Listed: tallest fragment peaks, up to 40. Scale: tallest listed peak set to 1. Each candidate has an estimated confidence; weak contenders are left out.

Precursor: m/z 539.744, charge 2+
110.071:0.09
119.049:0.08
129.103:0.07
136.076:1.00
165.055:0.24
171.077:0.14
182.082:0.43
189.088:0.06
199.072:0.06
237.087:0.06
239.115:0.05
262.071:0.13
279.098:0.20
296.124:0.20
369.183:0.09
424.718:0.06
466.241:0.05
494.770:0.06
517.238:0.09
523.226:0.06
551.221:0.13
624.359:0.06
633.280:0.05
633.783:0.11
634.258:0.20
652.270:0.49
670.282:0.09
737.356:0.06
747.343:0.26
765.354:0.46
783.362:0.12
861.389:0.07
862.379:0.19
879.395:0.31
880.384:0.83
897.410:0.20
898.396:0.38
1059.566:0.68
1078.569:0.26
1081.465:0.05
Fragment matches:
- 110.071: Imm-H
- 136.076: Imm-Y
- 182.082: y1
- 189.088: a2
- 199.072: b2-H2O
- 239.115: int HT
- 279.098: y2-NH3
- 296.124: y2
- 466.241: int HTLN
- 551.221: b5-H2O
- 652.270: b6-H2O
- 670.282: b6
- 765.354: b7-H2O
- 783.362: b7
- 879.395: b8-H2O
- 880.384: b8-NH3
- 897.410: b8
Best match: ESSQHTLNY
How sure: 0.90
Calculated mass: 1077.4727 Da
Explained intensity: 58%
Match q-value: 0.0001
Protein match: Nesprin-2 (SYNE2, Q8WXH0)
Location: 4961-4969
Protein's organism: Homo sapiens
Neutral mass: 1077.473 Da
Stretches of unproven order: E1-T6

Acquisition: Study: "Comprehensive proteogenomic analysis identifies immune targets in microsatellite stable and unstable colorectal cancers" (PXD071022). Species sampled: Homo sapiens. Conditions of this sample: material: primary tumor tissue (colon); clinical group: colorectal adenocarcinoma; extract: HLA class I peptides (W6/32 immunoprecipitation). The peptides under study were measured in the absence of a protease digestion step. Acquisition instrument: Orbitrap Ascend.